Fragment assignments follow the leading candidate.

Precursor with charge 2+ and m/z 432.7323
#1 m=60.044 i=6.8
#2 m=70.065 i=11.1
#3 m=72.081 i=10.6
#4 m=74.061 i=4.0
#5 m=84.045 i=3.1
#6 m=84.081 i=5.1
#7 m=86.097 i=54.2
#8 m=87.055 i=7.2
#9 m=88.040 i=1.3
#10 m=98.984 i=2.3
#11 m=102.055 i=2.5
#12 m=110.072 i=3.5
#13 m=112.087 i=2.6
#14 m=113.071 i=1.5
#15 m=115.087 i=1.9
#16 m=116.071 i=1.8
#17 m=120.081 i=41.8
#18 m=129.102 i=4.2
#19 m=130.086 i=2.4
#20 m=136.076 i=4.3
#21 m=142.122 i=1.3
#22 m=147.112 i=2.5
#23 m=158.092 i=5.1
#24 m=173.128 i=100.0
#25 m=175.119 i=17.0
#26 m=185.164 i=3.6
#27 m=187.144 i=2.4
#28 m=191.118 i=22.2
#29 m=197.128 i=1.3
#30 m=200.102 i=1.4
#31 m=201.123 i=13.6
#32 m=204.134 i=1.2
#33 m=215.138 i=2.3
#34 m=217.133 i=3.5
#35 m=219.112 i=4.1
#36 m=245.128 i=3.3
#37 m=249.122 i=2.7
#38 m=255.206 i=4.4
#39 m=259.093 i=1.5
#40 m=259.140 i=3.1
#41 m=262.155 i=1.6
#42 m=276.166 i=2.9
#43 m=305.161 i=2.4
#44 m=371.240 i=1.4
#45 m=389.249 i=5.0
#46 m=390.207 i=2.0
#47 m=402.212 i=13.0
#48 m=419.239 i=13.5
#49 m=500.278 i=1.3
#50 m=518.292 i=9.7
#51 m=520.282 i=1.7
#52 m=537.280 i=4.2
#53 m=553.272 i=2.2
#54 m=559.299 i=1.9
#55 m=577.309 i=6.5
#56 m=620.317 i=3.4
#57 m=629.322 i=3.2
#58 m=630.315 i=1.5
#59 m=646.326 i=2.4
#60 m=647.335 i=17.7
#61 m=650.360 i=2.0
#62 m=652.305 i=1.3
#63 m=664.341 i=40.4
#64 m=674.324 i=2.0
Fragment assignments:
* 175.119 = y1+
* 419.239 = y3+
* 520.282 = y4+
* 577.309 = y5+
* 664.341 = y6+
* 201.123 = b2+
* 158.092 = y1-NH3+
* 305.161 = y2-NH3+
* 402.212 = y3-NH3+
* 559.299 = y5-H2O+
* 646.326 = y6-H2O+
* 60.044 = a1+
* 173.128 = a2+
* 217.133 = internal PF-CO
* 245.128 = internal PF
* 70.065 = Imm-P
* 74.061 = Imm-T
* 86.097 = Imm-L/I
* 112.087 = Imm-R-NH3
* 120.081 = Imm-F
Top hit: SLSGTPFR
Chance of being right: 99%
Also possible: nothing close
Modifications: none | Molecular formula: C38H61N11O12 | Error: -0.1 ppm | Bonds covered: 5 of 7 | Measured neutral mass: 863.450 Da | Residues whose order the peaks leave open: S1-L2, P6-F7

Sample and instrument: Species sampled: Schistosoma mansoni. The proteins underwent trypsin digestion.